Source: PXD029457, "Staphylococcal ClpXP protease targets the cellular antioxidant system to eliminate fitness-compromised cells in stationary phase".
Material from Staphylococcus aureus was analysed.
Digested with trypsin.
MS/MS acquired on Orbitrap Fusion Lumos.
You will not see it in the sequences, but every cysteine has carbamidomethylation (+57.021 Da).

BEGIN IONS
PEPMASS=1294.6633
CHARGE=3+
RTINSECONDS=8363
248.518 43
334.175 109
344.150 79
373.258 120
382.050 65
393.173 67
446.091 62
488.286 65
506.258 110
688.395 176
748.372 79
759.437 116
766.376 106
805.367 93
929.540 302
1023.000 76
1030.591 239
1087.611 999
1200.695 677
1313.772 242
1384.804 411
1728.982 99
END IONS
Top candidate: GYIATPYPTYNTLDEVNELDDIAIIGTGLASLDVVR 0.90
Mods: none; Error: +1.5 ppm; Observed mass: 3880.968 Da
Explained peaks: 1087.61: y11; 1200.70: y12; 1384.80: y14; 929.54: y9; 1313.77: y13; 1030.59: y10; 688.40: y6; 373.26: y3; 759.44: y7; 506.26: b5; 334.18: b3; 766.38: b7; 748.37: b7-H2O; 488.29: y4